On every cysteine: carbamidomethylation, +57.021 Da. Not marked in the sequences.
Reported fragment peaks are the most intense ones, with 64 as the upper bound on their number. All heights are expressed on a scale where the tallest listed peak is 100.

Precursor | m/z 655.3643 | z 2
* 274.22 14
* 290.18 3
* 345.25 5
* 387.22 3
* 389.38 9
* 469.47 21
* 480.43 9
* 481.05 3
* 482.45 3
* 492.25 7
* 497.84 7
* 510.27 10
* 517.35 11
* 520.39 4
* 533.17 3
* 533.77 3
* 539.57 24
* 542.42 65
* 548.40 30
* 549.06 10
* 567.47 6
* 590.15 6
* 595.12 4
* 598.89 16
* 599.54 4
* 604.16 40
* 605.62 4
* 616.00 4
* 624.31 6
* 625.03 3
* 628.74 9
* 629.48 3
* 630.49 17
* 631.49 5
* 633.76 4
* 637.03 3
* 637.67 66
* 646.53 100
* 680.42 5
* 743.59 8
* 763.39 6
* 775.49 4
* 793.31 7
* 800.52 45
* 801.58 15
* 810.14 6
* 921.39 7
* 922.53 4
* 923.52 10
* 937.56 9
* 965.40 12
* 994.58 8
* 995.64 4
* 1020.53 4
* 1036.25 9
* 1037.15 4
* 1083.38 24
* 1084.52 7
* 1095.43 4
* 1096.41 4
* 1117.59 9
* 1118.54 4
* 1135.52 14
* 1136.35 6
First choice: LTTGHGLLQVDR [almost certain, 99%]
Molecular formula: C56H96N18O18; Mass error: -0.7 ppm; Explained intensity: 49%
Annotation: y2 at 290.18, a4 at 345.25, y3 at 389.38, y8²⁺ at 469.47, a5 at 482.45, b5-H2O at 492.25, y9²⁺ at 497.84, b5 at 510.27, y4 at 517.35, y10²⁺ at 548.40, b6 at 567.47, y11²⁺ at 598.89, y5 at 630.49, y5 13C at 631.49, precursor-H2O²⁺ at 646.53, b7 at 680.42, y6 at 743.59, b8-H2O at 775.49, y7 at 800.52, y7 13C at 801.58, y8 at 937.56, y9 at 994.58, y9 13C at 995.64, b10 at 1020.53, b11-H2O at 1117.59, b11 at 1135.52, b11 13C at 1136.35

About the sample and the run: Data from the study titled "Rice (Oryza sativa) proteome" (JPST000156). This sample is of Oryza sativa origin. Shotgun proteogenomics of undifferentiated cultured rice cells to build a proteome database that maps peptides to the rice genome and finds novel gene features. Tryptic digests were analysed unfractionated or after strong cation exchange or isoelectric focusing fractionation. Sample details: material: undifferentiated cultured cells; extract: tryptic digest. Digestion of the proteins employed trypsin. Recorded on LTQ Orbitrap. Fragment m/z values are accurate only to about 0.5.